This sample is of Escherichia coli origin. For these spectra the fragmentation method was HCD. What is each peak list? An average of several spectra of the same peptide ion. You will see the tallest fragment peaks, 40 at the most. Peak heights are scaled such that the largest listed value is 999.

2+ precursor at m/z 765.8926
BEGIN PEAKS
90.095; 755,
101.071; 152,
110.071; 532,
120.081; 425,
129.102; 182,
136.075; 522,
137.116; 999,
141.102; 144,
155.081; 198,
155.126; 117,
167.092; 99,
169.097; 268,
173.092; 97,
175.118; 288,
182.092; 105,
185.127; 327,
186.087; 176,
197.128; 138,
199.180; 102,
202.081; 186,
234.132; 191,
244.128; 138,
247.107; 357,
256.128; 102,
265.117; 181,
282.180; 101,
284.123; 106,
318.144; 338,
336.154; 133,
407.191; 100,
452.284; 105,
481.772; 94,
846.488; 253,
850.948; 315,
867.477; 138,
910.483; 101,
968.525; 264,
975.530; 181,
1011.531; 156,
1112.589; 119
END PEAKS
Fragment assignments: y1 = 185.127, y4 = 452.284, y8 = 846.488, y9 = 975.530, y10 = 1112.589, b2 = 169.097, b3 = 256.128, a2 = 141.102, H immonium = 110.071, Y immonium = 136.075
Call: PASYHEGSK[+8.0142]NPVAR[+10.0083]
Posterior probability: 0.99
Monoisotopic mass: 1529.7706 Da | Share of listed intensity explained: 27% | Cleavages seen: 7 of 13 | Stretches of unproven order: P1-A2, G7-N10, P11-A13